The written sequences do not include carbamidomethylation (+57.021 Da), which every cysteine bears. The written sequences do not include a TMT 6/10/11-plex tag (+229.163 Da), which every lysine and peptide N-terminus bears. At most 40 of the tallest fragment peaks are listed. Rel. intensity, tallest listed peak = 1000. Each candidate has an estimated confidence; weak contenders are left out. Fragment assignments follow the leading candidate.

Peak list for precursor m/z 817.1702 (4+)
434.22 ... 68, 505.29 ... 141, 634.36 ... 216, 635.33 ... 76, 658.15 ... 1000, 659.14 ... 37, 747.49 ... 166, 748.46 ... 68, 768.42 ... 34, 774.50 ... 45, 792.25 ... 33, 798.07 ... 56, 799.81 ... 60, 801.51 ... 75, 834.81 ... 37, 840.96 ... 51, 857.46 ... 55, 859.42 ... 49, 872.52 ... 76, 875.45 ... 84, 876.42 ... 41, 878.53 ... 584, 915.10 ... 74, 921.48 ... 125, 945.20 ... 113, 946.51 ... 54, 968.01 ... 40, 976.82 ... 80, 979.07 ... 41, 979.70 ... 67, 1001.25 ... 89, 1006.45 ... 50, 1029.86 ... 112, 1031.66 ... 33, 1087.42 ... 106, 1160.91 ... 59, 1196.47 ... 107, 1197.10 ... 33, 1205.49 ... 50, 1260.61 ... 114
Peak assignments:
434.22	y3+ +CVR
505.29	y4+ +A
634.36	y5+ +E
747.49	y6+ +L
875.45	y7+ +Q
946.51	y8+ +A
834.81	y14++
658.15	b8++
979.07	b13++
1029.86	b14++ +T
1087.42	b15++ +D
1196.47	b17++ +M(+15.99)A
1260.61	b18++ +Q
857.46	y7-H2O+
768.42	y13-H2O++
635.33	y5+ iso1
748.46	y6+ iso1
876.42	y7+ iso1
Call: SSILLDVKPWDDETDM(+15.99)AQLEACVR, 99%
Modified residues: oxidation on M16
Matched intensity: 57%
Bonds covered: 11 of 23
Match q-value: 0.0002
From protein: Elongation factor 1-delta (EEF1D, P29692)
Location: 196-219
Neutral mass: 3264.652 Da
Residues whose order the peaks leave open: S1-K8, P9-W10, D11-E13, C22-R24

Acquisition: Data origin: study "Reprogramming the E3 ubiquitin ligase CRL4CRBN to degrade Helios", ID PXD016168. Source species: Homo sapiens. Experimental condition: run type: fraction series; strain: Jurkat; material: cells; health: T-cell acute lymphoblastic leukemia cell line; time: 4 hours; tmt channels: vehicle (DMSO) x3, ALV1 1 µM, ALV2 1 µM; fraction: 20. Enzyme: trypsin. MS/MS on Orbitrap Fusion Lumos, fragmentation by CID. Fragment tolerance: 0.5 m/z.